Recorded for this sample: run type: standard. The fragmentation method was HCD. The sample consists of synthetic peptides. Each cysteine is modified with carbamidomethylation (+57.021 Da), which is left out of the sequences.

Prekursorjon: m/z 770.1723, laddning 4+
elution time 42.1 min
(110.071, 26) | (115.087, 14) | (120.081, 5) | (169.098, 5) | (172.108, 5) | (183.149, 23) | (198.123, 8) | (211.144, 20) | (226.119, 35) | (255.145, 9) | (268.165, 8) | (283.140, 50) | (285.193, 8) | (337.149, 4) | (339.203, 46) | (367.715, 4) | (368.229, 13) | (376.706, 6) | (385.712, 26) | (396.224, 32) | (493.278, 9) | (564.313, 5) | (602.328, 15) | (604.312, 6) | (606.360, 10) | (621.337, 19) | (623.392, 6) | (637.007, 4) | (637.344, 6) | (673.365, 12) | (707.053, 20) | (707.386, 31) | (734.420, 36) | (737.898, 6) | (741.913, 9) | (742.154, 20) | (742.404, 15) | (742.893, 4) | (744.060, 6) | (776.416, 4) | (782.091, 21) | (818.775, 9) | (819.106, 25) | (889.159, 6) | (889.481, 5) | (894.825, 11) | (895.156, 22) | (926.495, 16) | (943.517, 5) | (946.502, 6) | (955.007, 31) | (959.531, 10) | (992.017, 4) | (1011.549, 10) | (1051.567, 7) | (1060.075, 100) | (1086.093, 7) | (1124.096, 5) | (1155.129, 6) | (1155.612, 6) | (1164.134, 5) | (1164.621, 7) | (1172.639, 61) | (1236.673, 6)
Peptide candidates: {"IPGQPLQPQPLGPYLRSLSQHPATQTPR": "98%"}
Calculated monoisotopic mass: 3076.6570 Da
Matched intensity: 79%
Neutral mass: 3076.660 Da
Order taken from the database: I1-P2, P13-H21, T24-R28
Assigned peaks:
(110.071, 26) [immonium H] | (115.087, 14) [none] | (120.081, 5) [none] | (169.098, 5) [internal PA] | (172.108, 5) [none] | (183.149, 23) [a2] | (198.123, 8) [internal QP-CO] | (211.144, 20) [b2] | (226.119, 35) [internal QP] | (255.145, 9) [y2-NH3] | (268.165, 8) [b3] | (283.140, 50) [internal PGQ] | (285.193, 8) [none] | (337.149, 4) [none] | (339.203, 46) [internal QPL] | (367.715, 4) [none] | (368.229, 13) [a4] | (376.706, 6) [y7-H2O 2+] | (385.712, 26) [y7 2+] | (396.224, 32) [b4] | (493.278, 9) [b5] | (564.313, 5) [internal PLQPQ] | (602.328, 15) [y5] | (604.312, 6) [none] | (606.360, 10) [b6] | (621.337, 19) [internal PGQPLQ] | (623.392, 6) [none] | (637.007, 4) [y17 3+] | (637.344, 6) [y17 3+ M+1] | (673.365, 12) [y6] | (707.053, 20) [y19 3+] | (707.386, 31) [y19 3+ M+1] | (734.420, 36) [b7] | (737.898, 6) [none] | (741.913, 9) [none] | (742.154, 20) [none] | (742.404, 15) [none] | (742.893, 4) [none] | (744.060, 6) [none] | (776.416, 4) [none] | (782.091, 21) [y21 3+] | (818.775, 9) [none] | (819.106, 25) [none] | (889.159, 6) [none] | (889.481, 5) [none] | (894.825, 11) [y24 3+] | (895.156, 22) [y24 3+ M+1] | (926.495, 16) [y16 2+] | (943.517, 5) [none] | (946.502, 6) [y17-NH3 2+] | (955.007, 31) [y17 2+] | (959.531, 10) [b9] | (992.017, 4) [none] | (1011.549, 10) [y18 2+] | (1051.567, 7) [y19-NH3 2+] | (1060.075, 100) [y19 2+] | (1086.093, 7) [none] | (1124.096, 5) [y20 2+] | (1155.129, 6) [none] | (1155.612, 6) [none] | (1164.134, 5) [none] | (1164.621, 7) [none] | (1172.639, 61) [y21 2+] | (1236.673, 6) [none]